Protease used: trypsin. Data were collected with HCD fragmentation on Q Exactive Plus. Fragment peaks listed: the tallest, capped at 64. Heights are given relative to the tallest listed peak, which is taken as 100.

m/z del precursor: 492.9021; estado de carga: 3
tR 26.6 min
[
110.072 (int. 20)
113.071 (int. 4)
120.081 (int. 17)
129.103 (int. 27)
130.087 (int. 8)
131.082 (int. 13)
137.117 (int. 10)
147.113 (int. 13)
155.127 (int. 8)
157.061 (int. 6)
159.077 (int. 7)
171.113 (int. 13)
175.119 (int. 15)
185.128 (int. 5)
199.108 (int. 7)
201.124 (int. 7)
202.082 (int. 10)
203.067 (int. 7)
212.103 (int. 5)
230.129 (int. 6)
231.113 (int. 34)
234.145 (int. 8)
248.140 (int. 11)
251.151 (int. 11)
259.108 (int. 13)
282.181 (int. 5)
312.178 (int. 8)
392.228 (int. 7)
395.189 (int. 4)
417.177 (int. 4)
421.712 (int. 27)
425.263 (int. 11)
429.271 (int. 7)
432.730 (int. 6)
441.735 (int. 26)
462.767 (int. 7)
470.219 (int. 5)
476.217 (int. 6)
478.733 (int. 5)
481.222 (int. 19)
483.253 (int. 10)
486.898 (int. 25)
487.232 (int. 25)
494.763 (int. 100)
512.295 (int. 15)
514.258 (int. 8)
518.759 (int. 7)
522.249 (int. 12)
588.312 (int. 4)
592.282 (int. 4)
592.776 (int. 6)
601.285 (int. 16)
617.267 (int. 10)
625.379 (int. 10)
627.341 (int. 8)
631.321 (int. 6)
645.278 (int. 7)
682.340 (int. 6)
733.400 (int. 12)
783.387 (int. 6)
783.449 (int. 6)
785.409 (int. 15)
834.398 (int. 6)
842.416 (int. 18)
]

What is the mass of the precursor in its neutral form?
1475.684 Da, from (m/z − 1.00728) × 3.

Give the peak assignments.
147.11	y1
234.15	y2
199.11	y3^2
631.32	y5
842.42	y7
421.71	y7^2
478.73	y8^2
522.25	y9^2
601.29	y11^2
129.10	y1-H2O
130.09	y1-NH3
470.22	y8-NH3^2
592.28	y11-H2O^2
592.78	y11-NH3^2
259.11	b2-NH3
417.18	b4-NH3
617.27	b6-H2O
248.14	a2
486.90	precursor-H2O^3
110.07	imm. H
120.08	imm. F
487.23	precursor-H2O^3 iso1

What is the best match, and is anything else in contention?
#1 QFGTSNPNHPYSK: very high, 99%

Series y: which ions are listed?
y1, y2, y3, y5, y7, y8, y9 and y11.

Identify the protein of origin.
RE15281p (Papss-RD, C9QP52), residues 439 to 451; the same sequence is also encoded elsewhere (other genes: 1).